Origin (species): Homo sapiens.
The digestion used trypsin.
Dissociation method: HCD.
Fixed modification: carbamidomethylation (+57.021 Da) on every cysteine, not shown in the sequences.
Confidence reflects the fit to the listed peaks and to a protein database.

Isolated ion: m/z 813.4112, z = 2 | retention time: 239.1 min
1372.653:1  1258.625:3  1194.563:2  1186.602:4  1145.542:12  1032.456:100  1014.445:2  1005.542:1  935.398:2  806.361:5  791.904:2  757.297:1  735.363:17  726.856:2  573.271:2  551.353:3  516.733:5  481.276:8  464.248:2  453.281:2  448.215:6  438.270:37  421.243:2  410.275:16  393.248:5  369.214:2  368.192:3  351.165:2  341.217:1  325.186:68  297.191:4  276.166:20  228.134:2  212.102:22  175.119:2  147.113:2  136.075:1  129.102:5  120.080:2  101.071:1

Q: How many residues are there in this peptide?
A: The peptide is 15 residues long.

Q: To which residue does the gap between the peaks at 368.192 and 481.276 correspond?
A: Spacing 113.084 -> leucine or isoleucine (L/I), residue mass 113.084.

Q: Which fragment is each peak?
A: 175.12 (y_1 +R), 276.17 (y_2 +T), 448.22 (y_4 +GD), 806.36 (y_8), 935.40 (y_9 +E), 1032.46 (y_10 +P), 516.73 (y_10^2+), 1145.54 (y_11 +L), 573.27 (y_11^2+), 1258.63 (y_12 +L), 735.36 (y_14^2+ +PN), 368.19 (b_3 +[Carbamyl]-IPN), 481.28 (b_4 +L), 1014.45 (y_10-18), 726.86 (y_14-17^2+), 351.17 (b_3-17), 464.25 (b_4-17), 129.10 (a_1), 453.28 (a_4), 212.10 (internal PN), 228.13 (internal NL), 325.19 (internal PNL), 341.22 (internal NLL), 438.27 (internal PNLL)

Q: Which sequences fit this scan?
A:
1. [Carbamyl]-IPNLLPEGSVDGDTR (99%)